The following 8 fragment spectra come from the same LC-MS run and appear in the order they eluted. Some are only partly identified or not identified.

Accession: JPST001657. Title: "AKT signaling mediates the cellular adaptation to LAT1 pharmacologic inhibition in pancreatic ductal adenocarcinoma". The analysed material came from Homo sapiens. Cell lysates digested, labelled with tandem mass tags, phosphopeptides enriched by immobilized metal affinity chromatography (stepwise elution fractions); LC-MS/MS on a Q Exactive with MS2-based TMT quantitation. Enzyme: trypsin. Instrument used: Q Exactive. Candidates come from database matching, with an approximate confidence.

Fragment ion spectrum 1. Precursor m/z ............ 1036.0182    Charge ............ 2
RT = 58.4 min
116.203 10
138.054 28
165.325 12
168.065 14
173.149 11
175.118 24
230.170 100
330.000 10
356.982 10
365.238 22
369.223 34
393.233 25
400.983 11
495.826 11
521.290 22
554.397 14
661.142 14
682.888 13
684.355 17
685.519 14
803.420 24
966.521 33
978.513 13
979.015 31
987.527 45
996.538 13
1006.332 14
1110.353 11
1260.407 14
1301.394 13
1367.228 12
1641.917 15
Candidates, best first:
1. [TMT6plex]-YQYGGLNSGRPVT[Phospho]PPR, 0.75
2. [TMT6plex]-YQYGGLNS[Phospho]GRPVTPPR, 0.15
Explained peaks (first sequence): y1 = 175.118, intact tag = 230.170, a1 = 365.238, y3 = 369.223, b1 = 393.233, b2 = 521.290, b3 = 684.355

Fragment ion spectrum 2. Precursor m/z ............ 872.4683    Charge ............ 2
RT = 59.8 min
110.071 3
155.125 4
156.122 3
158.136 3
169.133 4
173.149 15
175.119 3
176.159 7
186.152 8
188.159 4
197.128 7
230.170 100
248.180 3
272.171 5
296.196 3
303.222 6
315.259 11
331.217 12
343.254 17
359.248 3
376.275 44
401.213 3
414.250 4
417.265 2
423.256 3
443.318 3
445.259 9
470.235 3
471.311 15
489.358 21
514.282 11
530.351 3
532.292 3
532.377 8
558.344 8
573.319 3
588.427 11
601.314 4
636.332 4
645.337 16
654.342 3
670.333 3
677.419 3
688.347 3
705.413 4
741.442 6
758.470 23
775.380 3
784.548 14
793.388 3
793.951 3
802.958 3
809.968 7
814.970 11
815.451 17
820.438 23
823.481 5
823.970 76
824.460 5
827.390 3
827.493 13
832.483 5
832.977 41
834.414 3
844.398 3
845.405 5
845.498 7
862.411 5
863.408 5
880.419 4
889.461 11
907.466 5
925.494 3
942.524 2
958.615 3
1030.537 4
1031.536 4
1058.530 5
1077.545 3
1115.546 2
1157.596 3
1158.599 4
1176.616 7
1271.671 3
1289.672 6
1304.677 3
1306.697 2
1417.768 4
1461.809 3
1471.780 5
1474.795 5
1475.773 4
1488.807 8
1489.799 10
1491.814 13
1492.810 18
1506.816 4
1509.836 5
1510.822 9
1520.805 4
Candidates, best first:
1. [TMT6plex]-TNSSSSS[Phospho]PVVLK[TMT6plex], 0.40
2. [TMT6plex]-TNSS[Phospho]SSSPVVLK[TMT6plex], 0.35
3. [TMT6plex]-TNSSS[Phospho]SSPVVLK[TMT6plex], 0.15
Explained peaks (first sequence): intact tag = 230.170, a1 = 303.222, b1 = 331.217, y1-NH3 = 359.248, y1 = 376.275, a2 = 417.265, b2 = 445.259, y2 = 489.358, b3-H2O = 514.282, b3 = 532.292, y3 = 588.427, b4-H2O = 601.314, b5-H2O = 688.347, b6-H2O = 775.380, y5 = 784.548, b6 = 793.388, prec-H3PO4 2+ = 823.481, b7-H3PO4 = 862.411, b9-H3PO4 = 1058.530, b10-H3PO4 = 1157.596, b10-H3PO4 isotope = 1158.599

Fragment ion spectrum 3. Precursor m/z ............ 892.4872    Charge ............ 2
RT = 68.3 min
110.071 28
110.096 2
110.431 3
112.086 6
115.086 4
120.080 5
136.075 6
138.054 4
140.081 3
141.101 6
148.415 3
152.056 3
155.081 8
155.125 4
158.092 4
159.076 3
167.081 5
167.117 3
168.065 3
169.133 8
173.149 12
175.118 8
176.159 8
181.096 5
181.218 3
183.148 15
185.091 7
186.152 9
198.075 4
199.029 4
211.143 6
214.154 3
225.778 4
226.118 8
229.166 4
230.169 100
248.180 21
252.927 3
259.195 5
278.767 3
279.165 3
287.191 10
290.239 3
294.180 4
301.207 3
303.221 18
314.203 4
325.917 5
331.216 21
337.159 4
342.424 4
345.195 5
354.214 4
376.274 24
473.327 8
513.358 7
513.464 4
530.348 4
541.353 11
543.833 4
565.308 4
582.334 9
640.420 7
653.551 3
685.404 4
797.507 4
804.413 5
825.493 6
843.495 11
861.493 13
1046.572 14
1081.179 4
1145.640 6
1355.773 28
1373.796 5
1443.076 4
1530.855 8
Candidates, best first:
1. [TMT6plex]-TPIVGQPS[Phospho]IPGGPVR, 0.90
Explained peaks: imm(R-NH3) = 112.086, y1-NH3 = 158.092, y1 = 175.118, intact tag = 230.169, a1 = 303.221, b1 = 331.216, y3-NH3 = 354.214, a3 = 513.358, b3 = 541.353, y6-NH3 = 565.308, y6 = 582.334, b4 = 640.420, a6 = 797.507, b6 = 825.493, prec-H3PO4 2+ = 843.495, y9-H3PO4 = 861.493, y11-H3PO4 = 1046.572, y12-H3PO4 = 1145.640, y14-H3PO4 = 1355.773

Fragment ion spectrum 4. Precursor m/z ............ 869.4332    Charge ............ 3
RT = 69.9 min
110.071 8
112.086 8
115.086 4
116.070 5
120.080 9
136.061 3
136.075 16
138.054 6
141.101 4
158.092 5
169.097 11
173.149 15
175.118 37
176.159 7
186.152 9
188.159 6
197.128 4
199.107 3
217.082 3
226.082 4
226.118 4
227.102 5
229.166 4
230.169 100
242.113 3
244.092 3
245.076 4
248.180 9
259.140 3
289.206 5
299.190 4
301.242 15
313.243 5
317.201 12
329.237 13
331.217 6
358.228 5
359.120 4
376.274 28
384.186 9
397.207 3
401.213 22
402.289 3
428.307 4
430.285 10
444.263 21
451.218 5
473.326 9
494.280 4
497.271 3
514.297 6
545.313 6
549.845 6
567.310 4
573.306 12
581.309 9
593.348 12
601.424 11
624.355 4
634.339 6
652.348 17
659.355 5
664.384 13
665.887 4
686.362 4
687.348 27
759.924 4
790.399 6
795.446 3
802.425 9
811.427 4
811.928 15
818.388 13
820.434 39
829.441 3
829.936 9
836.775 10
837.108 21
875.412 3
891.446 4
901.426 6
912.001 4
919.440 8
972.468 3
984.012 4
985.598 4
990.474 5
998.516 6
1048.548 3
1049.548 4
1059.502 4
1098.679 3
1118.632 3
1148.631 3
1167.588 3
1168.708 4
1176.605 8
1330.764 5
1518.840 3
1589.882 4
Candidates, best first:
1. [TMT6plex]-VDENMTASTYS[Phospho]LNK[TMT6plex]IPER, 0.95
Explained peaks: imm(R-NH3) = 112.086, imm(Y) = 136.075, y1-NH3 = 158.092, y1 = 175.118, intact tag = 230.169, a1 = 301.242, b1 = 329.237, internal DEN = 359.120, y3-NH3 = 384.186, y3 = 401.213, b2 = 444.263, y4-NH3 = 497.271, y4 = 514.297, a3 = 545.313, y7 2+ = 549.845, b3 = 573.306, a4 = 659.355, y9-H3PO4 2+ = 665.887, b4 = 687.348, y11-H3PO4 2+ = 759.924, a5 = 790.399, y12-H3PO4 2+ = 795.446, b5 = 818.388, prec-H3PO4 3+ = 836.775, prec-H3PO4 3+ isotope = 837.108, a6 = 891.446, b6-H2O = 901.426, b6 = 919.440, b7-H2O = 972.468, y6 = 985.598, b7 = 990.474, b8-H2O = 1059.502, y7 = 1098.679, y9-H3PO4 = 1330.764, y11-H3PO4 = 1518.840, y12-H3PO4 = 1589.882

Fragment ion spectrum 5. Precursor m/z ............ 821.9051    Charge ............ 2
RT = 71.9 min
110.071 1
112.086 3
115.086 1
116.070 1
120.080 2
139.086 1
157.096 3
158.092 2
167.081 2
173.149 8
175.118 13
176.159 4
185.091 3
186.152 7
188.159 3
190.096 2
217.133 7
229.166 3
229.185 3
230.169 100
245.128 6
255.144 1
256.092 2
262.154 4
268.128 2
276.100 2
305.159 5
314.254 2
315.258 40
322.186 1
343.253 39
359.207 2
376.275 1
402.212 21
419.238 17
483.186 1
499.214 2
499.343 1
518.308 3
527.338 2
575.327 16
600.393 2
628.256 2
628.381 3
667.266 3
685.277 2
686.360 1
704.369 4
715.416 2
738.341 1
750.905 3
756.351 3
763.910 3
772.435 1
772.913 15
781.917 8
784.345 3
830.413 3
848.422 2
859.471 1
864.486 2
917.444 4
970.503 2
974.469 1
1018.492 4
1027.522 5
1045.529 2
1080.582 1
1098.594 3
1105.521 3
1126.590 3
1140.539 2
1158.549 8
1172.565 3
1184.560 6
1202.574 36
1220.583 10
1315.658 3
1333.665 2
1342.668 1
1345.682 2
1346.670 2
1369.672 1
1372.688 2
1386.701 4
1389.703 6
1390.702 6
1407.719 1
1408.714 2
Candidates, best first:
1. [TMT6plex]-LPSTSGS[Phospho]EGVPFR, 0.90
2. [TMT6plex]-LPSTS[Phospho]GSEGVPFR, 0.05
Explained peaks (first sequence): imm(R-NH3) = 112.086, imm(F) = 120.080, internal GV = 157.096, y1-NH3 = 158.092, internal PS-H2O = 167.081, y1 = 175.118, internal PS = 185.091, internal PF-CO = 217.133, intact tag = 230.169, internal PF = 245.128, y2-NH3 = 305.159, a1 = 315.258, y2 = 322.186, b1 = 343.253, y3-NH3 = 402.212, y3 = 419.238, y9-H2O 2+ = 499.214, a3 = 499.343, y4 = 518.308, b3 = 527.338, y5 = 575.327, a4 = 600.393, b4 = 628.381, y6-H2O = 686.360, y6 = 704.369, b5 = 715.416, b6 = 772.435, prec-H3PO4 2+ = 772.913, y8-H3PO4 = 830.413, y9-H3PO4 = 917.444, b8-H3PO4 = 970.503, y10-H3PO4 = 1018.492, b9-H3PO4 = 1027.522, y11-H3PO4 = 1105.521, b10-H3PO4 = 1126.590, y12-H3PO4 = 1202.574

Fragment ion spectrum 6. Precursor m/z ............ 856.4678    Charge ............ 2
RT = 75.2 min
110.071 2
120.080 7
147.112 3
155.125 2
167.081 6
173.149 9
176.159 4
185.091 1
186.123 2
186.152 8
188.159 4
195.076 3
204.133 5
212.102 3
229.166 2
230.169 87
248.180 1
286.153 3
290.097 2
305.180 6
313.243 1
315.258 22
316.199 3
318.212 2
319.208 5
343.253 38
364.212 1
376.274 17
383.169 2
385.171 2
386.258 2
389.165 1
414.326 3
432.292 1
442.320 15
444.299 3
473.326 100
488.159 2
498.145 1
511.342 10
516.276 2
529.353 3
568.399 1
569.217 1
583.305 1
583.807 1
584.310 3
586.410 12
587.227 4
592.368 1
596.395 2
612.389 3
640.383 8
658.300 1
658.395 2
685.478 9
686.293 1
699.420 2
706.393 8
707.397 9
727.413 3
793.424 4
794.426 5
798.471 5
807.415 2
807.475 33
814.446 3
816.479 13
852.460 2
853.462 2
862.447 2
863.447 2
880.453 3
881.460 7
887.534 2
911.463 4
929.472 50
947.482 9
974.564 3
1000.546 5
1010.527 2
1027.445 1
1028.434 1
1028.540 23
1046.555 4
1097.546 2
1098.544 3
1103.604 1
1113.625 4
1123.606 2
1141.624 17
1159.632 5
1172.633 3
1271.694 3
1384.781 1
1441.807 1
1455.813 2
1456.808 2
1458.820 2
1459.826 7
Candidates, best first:
1. [TMT6plex]-LVS[Phospho]ESSDVLPK[TMT6plex], 0.55
2. [TMT6plex]-LVSES[Phospho]SDVLPK[TMT6plex], 0.40
Explained peaks (first sequence): intact tag = 230.169, internal SSD = 290.097, a1 = 315.258, b1 = 343.253, y1 = 376.274, internal SSDV = 389.165, a2 = 414.326, b2 = 442.320, y2 = 473.326, b3-H3PO4 = 511.342, y3-H2O = 568.399, y3 = 586.410, b4-H3PO4 = 640.383, y4 = 685.478, b5-H3PO4 = 727.413, prec-H3PO4 2+ = 807.475, b6-H3PO4 = 814.446, y6 = 887.534, b7-H3PO4 = 929.472, y7 = 974.564, b7 = 1027.445, b8-H3PO4 = 1028.540, y8 = 1103.604, b9-H3PO4 = 1141.624, y9-H3PO4 = 1172.633, y10-H3PO4 = 1271.694

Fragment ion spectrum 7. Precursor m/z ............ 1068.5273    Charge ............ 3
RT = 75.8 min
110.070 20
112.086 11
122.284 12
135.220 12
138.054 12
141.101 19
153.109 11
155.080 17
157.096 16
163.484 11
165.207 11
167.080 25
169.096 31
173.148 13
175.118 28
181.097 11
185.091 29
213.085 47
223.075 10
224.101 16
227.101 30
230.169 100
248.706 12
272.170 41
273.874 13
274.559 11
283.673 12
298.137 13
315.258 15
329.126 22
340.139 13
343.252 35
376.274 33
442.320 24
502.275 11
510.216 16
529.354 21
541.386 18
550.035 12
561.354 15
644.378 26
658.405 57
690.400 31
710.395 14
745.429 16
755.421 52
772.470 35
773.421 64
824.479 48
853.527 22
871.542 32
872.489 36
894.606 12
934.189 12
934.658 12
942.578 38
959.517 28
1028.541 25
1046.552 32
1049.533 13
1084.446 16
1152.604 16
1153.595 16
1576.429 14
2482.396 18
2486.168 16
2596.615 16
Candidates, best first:
1. [TMT6plex]-LSVDEVSSPSTPEAPDIPAC[Carbamidomethyl]PS[Phospho]PGQK[TMT6plex], 0.90
Explained peaks: intact tag = 230.169, internal PEA = 298.137, a1 = 315.258, internal PAC[Carbamidomethyl] = 329.126, b1 = 343.252, y1 = 376.274, internal PEAPD = 510.216, b3 = 529.354, y3 = 561.354, b4 = 644.378, y4 = 658.405, a5 = 745.429, b5 = 773.421, y6-H3PO4 = 824.479, b6 = 872.489, b7 = 959.517, b8-H2O = 1028.541, b8 = 1046.552, y9-H3PO4 = 1152.604

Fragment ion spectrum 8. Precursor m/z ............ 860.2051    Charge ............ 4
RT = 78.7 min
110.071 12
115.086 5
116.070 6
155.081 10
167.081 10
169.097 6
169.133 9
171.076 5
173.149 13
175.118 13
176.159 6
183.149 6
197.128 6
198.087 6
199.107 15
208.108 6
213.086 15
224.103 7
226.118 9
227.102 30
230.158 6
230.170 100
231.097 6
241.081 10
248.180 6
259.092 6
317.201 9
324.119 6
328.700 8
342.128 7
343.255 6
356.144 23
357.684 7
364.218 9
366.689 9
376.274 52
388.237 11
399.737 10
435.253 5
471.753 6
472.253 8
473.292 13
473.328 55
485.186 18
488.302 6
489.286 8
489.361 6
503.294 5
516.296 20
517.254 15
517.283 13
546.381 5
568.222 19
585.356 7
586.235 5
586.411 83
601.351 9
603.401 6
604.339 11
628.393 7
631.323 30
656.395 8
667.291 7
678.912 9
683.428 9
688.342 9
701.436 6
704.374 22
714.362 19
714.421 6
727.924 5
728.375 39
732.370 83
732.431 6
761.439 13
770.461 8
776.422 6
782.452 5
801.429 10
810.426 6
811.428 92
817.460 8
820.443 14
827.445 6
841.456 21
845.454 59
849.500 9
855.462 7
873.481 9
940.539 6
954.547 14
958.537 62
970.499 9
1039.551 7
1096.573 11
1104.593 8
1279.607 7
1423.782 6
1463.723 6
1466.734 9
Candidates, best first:
1. [TMT6plex]-SAENTILPEEETVVQNTS[Phospho]AGK[TMT6plex]DPLK[TMT6plex], 0.85
2. [TMT6plex]-SAENTILPEEETVVQNT[Phospho]SAGK[TMT6plex]DPLK[TMT6plex], 0.15
Explained peaks (first sequence): intact tag = 230.170, b1 = 317.201, internal PEE = 356.144, y1 = 376.274, b2 = 388.237, internal PEEE = 485.186, a3 = 489.286, y2 = 489.361, b3 = 517.283, internal PEEET = 586.235, y3 = 586.411, internal AGK[TMT6plex]D = 601.351, y8-H3PO4 2+ = 628.393, b4 = 631.323, y9-H3PO4 2+ = 678.912, y4-H2O = 683.428, y4 = 701.436, a5 = 704.374, b5-H2O = 714.362, b5 = 732.370, a6 = 817.460, b6-H2O = 827.445, b6 = 845.454, y12-H3PO4 2+ = 849.500, b7 = 958.537